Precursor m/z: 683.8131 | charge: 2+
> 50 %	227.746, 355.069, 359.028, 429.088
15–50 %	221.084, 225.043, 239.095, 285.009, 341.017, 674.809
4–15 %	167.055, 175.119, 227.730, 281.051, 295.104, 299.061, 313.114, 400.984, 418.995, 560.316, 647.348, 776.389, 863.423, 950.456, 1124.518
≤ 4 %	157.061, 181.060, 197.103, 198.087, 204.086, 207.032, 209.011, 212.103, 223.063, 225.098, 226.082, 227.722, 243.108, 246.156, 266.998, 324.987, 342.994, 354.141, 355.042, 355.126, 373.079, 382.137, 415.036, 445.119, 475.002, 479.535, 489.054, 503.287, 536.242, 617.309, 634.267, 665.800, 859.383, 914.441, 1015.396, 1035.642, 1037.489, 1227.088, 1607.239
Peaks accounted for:
674.81: precursor-H2O 2+
647.35: y7
863.42: y9
776.39: y8
950.46: y10
175.12: y1
1124.52: y12
313.11: b3-NH3
560.32: y6
246.16: y2
225.10: b2-H2O
226.08: b2-NH3
1037.49: y11
243.11: b2
Top candidate: QNSSSSESGGSIAR
Estimated confidence: 0.90
Mods: none | Formula: C51H87N19O25 | Intensity explained: 14% | Observed mass: 1365.612 Da

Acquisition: Digest: trypsin. The peptide ions were fragmented by HCD.